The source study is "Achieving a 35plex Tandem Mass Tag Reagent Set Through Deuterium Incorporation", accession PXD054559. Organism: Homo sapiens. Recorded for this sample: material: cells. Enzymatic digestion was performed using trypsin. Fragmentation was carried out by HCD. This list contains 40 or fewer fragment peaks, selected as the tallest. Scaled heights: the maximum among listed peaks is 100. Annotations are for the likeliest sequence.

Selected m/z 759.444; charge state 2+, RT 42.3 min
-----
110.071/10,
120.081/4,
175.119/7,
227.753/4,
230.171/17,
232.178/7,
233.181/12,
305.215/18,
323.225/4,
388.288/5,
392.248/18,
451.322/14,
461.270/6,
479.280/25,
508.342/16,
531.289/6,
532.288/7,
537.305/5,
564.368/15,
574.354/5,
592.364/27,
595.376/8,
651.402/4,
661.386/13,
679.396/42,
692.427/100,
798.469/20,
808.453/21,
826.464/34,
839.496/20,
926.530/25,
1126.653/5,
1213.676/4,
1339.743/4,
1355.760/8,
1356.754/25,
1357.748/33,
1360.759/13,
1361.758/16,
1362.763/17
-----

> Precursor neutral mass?
1516.873 Da = 2 × (m/z − 1.00728).

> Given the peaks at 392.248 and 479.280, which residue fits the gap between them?
The step is 87.032; serine (S) has residue mass 87.032 and matches it.

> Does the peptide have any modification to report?
Yes, the peptide has a TMTpro tag on the N-terminus and a TMTpro tag on K9.

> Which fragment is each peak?
120.081 -> Imm-F | 305.215 -> cleaved tag | 392.248 -> b_1 | 451.322 -> y_1 | 461.270 -> b_2-H2O | 479.280 -> b_2 | 508.342 -> y_2 | 564.368 -> a_3 | 574.354 -> b_3-H2O | 592.364 -> b_3 | 595.376 -> y_3 | 651.402 -> a_4 | 661.386 -> b_4-H2O | 679.396 -> b_4 | 692.427 -> y_4 | 798.469 -> a_5 | 808.453 -> b_5-H2O | 826.464 -> b_5 | 839.496 -> y_5 | 926.530 -> y_6 | 1126.653 -> y_8

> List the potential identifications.
[TMTpro]-SSISFPSGK[TMTpro] (firm)

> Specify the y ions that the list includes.
y1, y2, y3, y4, y5, y6 and y8.

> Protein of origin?
Intermembrane lipid transfer protein VPS13B (VPS13B, Q7Z7G8), residues 1903 to 1911.

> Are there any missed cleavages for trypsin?
No.

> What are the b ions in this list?
b1, b2, b3, b4 and b5.